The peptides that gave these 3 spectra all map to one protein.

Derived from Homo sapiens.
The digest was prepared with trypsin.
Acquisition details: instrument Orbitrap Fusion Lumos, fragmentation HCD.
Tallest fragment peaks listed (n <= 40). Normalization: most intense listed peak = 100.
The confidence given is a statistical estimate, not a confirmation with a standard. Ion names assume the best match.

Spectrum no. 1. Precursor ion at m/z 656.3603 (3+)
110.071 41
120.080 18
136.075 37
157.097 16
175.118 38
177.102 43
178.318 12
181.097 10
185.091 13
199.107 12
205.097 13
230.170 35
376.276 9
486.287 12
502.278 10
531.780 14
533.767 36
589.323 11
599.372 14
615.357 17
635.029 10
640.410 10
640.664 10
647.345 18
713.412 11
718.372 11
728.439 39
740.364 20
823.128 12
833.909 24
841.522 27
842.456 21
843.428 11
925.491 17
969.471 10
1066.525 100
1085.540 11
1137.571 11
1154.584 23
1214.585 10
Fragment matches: Imm-H (110.071); y1 (175.118); intact tag (230.170); b2 (486.287); y4 (502.278); b3 (599.372); y5 (615.357); prec-64(3+) (635.029); b4 (713.412); y6 (728.439); y7 (841.522); b5 (842.456); b6-64 (925.491)
Match: (+229.16)-QQINEM(+15.99)HLLIQQAR
P(correct): 99%
Close rivals: none found

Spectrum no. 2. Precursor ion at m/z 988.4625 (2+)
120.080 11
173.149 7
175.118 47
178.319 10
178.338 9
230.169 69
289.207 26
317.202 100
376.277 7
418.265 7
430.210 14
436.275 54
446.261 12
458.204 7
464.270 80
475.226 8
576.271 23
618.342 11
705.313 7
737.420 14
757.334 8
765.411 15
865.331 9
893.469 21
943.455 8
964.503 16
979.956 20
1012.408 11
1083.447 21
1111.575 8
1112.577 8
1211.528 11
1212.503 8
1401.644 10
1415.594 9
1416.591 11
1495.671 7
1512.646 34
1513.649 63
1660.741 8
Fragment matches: Imm-F (120.080); y1 (175.118); intact tag (230.169); a1 (289.207); b1 (317.202); a2 (436.275); b2-18 (446.261); b2 (464.270); y4 (475.226); y5 (576.271); b4 (618.342); y6 (705.313); a5 (737.420); b5 (765.411); b6 (893.469); b7 (964.503); y8 (1012.408); y9 (1083.447); b8 (1111.575); b8+i (1112.577); y12 (1415.594); y12+i (1416.591); y13 (1512.646)
Match: (+229.16)-SFPGFQAFC(+57.02)ETQGDR
P(correct): 99%
Close rivals: none found

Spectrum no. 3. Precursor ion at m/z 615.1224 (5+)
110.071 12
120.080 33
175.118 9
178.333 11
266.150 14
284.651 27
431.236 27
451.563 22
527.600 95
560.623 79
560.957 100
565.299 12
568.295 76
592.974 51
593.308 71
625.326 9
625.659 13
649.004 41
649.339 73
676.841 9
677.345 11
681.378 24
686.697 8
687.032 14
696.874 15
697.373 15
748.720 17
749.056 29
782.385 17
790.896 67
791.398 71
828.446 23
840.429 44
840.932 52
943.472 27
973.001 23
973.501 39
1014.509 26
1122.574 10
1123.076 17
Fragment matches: Imm-H (110.071); Imm-F (120.080); y1 (175.118); internal PPA (266.150); y4(2+) (284.651); y3 (431.236); b9(3+) (451.563); b11(3+) (527.600); b12(3+) (560.623); b12(3+)+i (560.957); internal PPALAD (565.299); y4 (568.295); b13(3+) (592.974); b13(3+)+i (593.308); b14(3+) (625.326); b14(3+)+i (625.659); b15(3+) (649.004); b15(3+)+i (649.339); b9(2+) (676.841); b9(2+)+i (677.345); y5 (681.378); b16(3+) (686.697); b16(3+)+i (687.032); y12(2+) (696.874); y12(2+)+i (697.373); b18(3+) (748.720); b18(3+)+i (749.056); b11-17(2+) (782.385); b11(2+) (790.896); b11(2+)+i (791.398); y6 (828.446); b12(2+) (840.429); b12(2+)+i (840.932); y7 (943.472); b15(2+) (973.001); b15(2+)+i (973.501); y8 (1014.509); b18(2+) (1122.574); b18(2+)+i (1123.076)
Match: (+229.16)-ERPQDRPEDLDVPPALADFIHQQR
P(correct): 99%
Close rivals: none found

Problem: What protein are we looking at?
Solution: Exosome complex component 10 (EXOSC10, Q01780).

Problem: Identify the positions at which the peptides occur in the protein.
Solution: SFPGFQAFCETQGDR (65-79), ERPQDRPEDLDVPPALADFIHQQR (222-245), QQINEMHLLIQQAR (564-577).

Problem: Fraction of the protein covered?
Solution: 53 of 885 residues, which is 6%.